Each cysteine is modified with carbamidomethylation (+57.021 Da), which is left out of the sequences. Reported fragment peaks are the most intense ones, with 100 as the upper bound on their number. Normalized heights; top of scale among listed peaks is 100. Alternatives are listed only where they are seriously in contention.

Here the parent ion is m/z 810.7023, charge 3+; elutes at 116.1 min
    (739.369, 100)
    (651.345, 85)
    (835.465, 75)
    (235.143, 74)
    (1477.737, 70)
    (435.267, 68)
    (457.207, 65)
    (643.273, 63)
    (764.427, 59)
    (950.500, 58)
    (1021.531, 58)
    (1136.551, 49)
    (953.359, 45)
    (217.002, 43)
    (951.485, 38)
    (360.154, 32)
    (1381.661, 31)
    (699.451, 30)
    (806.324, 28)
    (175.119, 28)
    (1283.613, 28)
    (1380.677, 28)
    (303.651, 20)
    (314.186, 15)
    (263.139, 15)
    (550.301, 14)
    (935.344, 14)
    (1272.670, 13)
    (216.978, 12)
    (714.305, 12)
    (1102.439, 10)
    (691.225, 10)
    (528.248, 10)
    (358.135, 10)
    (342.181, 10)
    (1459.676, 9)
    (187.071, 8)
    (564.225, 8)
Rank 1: VYGEDGGQM[+15.9949]PPFDADALTDFIR
How sure: almost certain
Lower-ranked matches: none
Mods: oxidation on M9; Formula: C107H156N26O37S; Monoisotopic mass: 2429.0845 Da; Matched intensity: 82%; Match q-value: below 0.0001; From protein: Phosphoglucomutase (IGS65_002860, A0AAX1K4R5); Location: 155-176
Interpreted peaks: 175.119 y1+, 187.071 GE internal, 235.143 a2+, 263.139 b2+, 342.181 PPF internal, 358.135 DGGQ internal, 360.154 PFD internal, 435.267 y3+, 457.207 PPFD internal, 528.248 PPFDA internal, 550.301 y4+, 564.225 b5+, 643.273 PPFDAD internal, 651.345 y5+, 739.369 y13++, 764.427 y6+, 806.324 b8+, 835.465 y7+, 935.344 b9-H2O+, 950.500 y8+, 953.359 b9+, 1021.531 y9+, 1136.551 y10+, 1283.613 y11+, 1380.677 y12+, 1477.737 y13+

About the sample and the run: Sample from Streptococcus mutans serotype C. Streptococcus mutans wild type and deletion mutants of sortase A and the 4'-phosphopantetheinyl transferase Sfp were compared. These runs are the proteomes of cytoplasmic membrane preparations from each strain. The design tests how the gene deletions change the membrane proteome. Conditions of this sample: material: cytoplasmic membrane; medium: Terleckyj defined medium; genotype: sfp deletion. Digestion protease: trypsin. The mass spectrometer was Q Exactive HF.